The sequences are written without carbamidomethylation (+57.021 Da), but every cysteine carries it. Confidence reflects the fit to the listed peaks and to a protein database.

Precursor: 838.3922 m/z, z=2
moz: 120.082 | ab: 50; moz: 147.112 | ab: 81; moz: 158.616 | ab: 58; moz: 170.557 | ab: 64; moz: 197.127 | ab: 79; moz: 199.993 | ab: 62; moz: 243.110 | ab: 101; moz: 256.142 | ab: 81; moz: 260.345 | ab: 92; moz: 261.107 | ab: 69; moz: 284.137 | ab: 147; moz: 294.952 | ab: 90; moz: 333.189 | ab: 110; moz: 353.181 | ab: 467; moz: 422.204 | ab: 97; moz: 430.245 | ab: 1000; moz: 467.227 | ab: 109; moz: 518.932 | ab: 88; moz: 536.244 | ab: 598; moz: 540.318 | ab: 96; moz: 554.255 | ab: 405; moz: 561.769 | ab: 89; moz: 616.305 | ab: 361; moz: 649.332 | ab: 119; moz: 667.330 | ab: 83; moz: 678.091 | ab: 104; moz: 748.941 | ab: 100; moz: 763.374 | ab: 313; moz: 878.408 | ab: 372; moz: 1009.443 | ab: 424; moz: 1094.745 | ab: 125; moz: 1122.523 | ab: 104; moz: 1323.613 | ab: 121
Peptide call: [Gln->pyro-Glu]-QLQNSLMDFGEPWK (confidence 99%)
Modified residues: cyclisation to pyroglutamate on the N-terminus
Protein match: Threonine--tRNA ligase 2, cytoplasmic (TARS3, A2RTX5)
Observed mass: 1674.770 Da
Assignments: imm F (120.082), y1 (147.112), a2 (197.127), internal-QN (243.110), internal-PW-CO (256.142), internal-PW (284.137), y2 (333.189), b3 (353.181), y3 (430.245), b4 (467.227), b5-H2O (536.244), b5 (554.255), y9 2+ (561.769), y5 (616.305), b6-H2O (649.332), b6 (667.330), y6 (763.374), y7 (878.408), y8 (1009.443), y9 (1122.523), y11 (1323.613)

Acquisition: The sample material stems from Homo sapiens. Cleavage enzyme: trypsin. Peptides were fragmented with HCD.